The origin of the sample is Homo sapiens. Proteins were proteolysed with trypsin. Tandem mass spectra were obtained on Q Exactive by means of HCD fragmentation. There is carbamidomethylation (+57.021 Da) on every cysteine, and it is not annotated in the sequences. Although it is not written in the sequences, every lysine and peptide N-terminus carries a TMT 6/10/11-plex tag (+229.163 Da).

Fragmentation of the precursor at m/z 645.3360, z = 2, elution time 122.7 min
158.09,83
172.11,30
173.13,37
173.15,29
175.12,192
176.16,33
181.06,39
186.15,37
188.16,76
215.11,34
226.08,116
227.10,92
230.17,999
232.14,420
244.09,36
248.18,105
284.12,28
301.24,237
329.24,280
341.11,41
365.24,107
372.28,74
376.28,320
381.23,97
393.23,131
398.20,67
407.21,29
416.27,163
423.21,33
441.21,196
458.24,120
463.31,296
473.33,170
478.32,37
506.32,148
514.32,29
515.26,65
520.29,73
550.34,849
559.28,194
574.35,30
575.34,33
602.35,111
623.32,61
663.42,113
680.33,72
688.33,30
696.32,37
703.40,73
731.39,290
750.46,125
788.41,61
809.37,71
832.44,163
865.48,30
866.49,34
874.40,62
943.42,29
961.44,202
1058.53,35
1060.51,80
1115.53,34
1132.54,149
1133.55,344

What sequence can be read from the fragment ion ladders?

The precursor ion (m/z 645.3360, charge 2+) has a neutral mass of 1288.657 Da.

y series read C-terminus first; origin at water plus a proton (19.018):
y1 175.12: +156.10 = R
y2 232.14: +57.02 = G
y4 458.24: +226.10 = maybe E + P; order not shown
y5 559.28: +101.04 = T
y6 688.33: +129.05 = E
y7 874.40: +186.07 = W
y8 961.44: +87.04 = S
Delta (MH+ - last y): 328.22 = V with the terminal +229.16

b ladder, starting at 1.007 for a proton, read from the N-terminus:
b1 329.24: +328.23 = V with the terminal +229.16
b2 416.27: +87.03 = S
b3 602.35: +186.08 = W
b4 731.39: +129.04 = E
b5 832.44: +101.05 = T
b7 1058.53: +226.09 = maybe E + P; order not shown
From the last b ion to the whole peptide (MH+, less water): 213.12 = maybe G + R, or N + V; order not shown

The steps fix VSWET[226.09]GR, where a mass stands for residues that they leave open.

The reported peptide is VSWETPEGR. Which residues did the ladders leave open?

The gap of 226.09 is PE, calculated 226.095.
Its calculated mass is 1288.661 Da, and the precursor gives 1288.657.

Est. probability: 99%
Fragment annotation: [(230.17, "cleaved tag"), (232.14, "y2"), (731.39, "b4"), (329.24, "b1"), (301.24, "a1"), (961.44, "y8"), (441.21, "y4-NH3"), (559.28, "y5"), (175.12, "y1"), (416.27, "b2"), (832.44, "b5"), (458.24, "y4"), (602.35, "b3"), (158.09, "y1-NH3"), (703.40, "a4"), (874.40, "y7"), (1058.53, "b7"), (215.11, "y2-NH3"), (574.35, "a3"), (688.33, "y6"), (943.42, "y8-H2O"), (284.12, "int. PEG")]